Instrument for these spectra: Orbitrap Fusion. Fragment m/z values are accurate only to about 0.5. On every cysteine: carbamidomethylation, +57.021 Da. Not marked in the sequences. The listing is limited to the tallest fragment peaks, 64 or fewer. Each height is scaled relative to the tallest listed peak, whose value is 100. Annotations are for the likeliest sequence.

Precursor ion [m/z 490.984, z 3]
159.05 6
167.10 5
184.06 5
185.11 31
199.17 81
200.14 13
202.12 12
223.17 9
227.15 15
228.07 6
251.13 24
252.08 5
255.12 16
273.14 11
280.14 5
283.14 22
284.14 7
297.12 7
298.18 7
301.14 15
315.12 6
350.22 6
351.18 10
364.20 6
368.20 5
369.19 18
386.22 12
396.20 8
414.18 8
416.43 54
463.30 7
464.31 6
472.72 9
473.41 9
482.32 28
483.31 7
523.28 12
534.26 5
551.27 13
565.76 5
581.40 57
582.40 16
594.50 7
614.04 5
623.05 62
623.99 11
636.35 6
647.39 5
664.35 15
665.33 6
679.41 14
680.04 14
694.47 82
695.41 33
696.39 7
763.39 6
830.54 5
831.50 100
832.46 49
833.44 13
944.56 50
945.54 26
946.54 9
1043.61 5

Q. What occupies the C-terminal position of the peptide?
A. Residue: arginine (R).

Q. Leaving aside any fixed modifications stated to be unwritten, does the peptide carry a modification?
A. Reportable modification: yes; a heavy SILAC label on R14.

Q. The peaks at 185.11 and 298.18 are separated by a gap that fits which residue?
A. The step is 113.07; leucine or isoleucine (L/I) has residue mass 113.08 and matches it.

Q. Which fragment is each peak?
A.
- 185.11: y1
- 298.18: y2
- 369.19: y3
- 482.32: y4
- 581.40: y5
- 694.47: y6
- 831.50: y7
- 416.43: y7++
- 944.56: y8
- 472.72: y8++
- 1043.61: y9
- 565.76: y10++
- 594.50: y11++
- 623.05: y12++
- 679.41: y13++
- 227.15: b2
- 167.10: y1-H2O
- 280.14: y2-H2O
- 351.18: y3-H2O
- 199.17: a2
- 483.31: y4 13C
- 582.40: y5 13C
- 695.41: y6 13C
- 832.46: y7 13C
- 945.54: y8 13C

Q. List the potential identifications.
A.
1. ILGGSVLHLVLALR(+10): 0.99

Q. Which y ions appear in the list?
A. y1, y2, y3, y4, y5, y6, y7, y8, y9, y10, y11, y12 and y13.

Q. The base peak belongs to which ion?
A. At m/z 831.50: y7, corresponding to the last 7 residues (HLVLALR), charge 1+.